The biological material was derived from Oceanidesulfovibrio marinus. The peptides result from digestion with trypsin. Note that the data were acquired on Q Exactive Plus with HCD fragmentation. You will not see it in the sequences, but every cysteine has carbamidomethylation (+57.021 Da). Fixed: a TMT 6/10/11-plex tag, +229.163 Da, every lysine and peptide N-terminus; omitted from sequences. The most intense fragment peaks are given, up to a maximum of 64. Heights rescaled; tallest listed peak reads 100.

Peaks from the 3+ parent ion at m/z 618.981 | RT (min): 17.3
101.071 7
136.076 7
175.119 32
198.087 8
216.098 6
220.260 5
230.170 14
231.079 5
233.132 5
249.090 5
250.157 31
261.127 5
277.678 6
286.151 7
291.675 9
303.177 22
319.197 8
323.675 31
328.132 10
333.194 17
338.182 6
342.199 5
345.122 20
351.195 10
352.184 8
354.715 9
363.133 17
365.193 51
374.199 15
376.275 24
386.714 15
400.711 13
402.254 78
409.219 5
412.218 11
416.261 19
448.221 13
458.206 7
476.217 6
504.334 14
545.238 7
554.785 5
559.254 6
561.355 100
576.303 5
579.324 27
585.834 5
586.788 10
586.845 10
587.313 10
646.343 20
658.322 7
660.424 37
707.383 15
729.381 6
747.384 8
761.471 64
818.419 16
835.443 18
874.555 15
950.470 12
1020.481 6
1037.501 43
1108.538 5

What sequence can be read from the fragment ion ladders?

In neutral form, the 3+ precursor at m/z 618.981 has a mass of 1853.921 Da.

Starting from water plus a proton (19.018), the y series reads from the C-terminus:
y1 175.119: +156.101 = R
y2 303.177: +128.058 = Q
y3 416.261: +113.084 = L/I
y4 579.324: +163.063 = Y
y5 707.383: +128.059 = Q
y6 835.443: +128.060 = Q
y7 950.470: +115.027 = D
y8 1037.501: +87.031 = S
y9 1108.538: +71.037 = A
Step from the final y ion to the whole peptide (MH+): 746.39 = a stretch that the mass alone does not identify

b series, reading in from the N-terminus, initial value a proton (1.007):
b2 402.254: +401.247 = a gap that fits A + T, after taking off the terminal +229.16 (order open)
b4 646.343: +244.089 = a gap that fits D + E, or M(+15.99) + P (order open)
b5 747.384: +101.041 = T
b6 818.419: +71.035 = A
b8 1020.481: +202.062 = a gap that fits A + M, or D + S (order open)

Reading, N- to C-terminus: <gap 401.247><gap 244.089>TASDQQYLQR (unresolved stretches are given as masses). Read L as L or I.

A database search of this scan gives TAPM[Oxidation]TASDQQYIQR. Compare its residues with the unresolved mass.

401.247 Da is [TMT6plex]-TA, whose residues add up to 401.248.
244.089 Da is PM[Oxidation], whose residues add up to 244.088.
Its calculated mass is 1853.914 Da, and the precursor gives 1853.921.

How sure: almost certain, 99%
Assigned peaks: 402.254 = b2, 1037.501 = y8, 175.119 = y1, 579.324 = y4, 303.177 = y2, 646.343 = b4, 416.261 = y3, 835.443 = y6, 818.419 = b6, 707.383 = y5, 230.170 = tag ion, 950.470 = y7, 747.384 = b5, 101.071 = imm Q, 136.076 = imm Y, 286.151 = y2-NH3, 1020.481 = b8, 729.381 = b5-H2O, 1108.538 = y9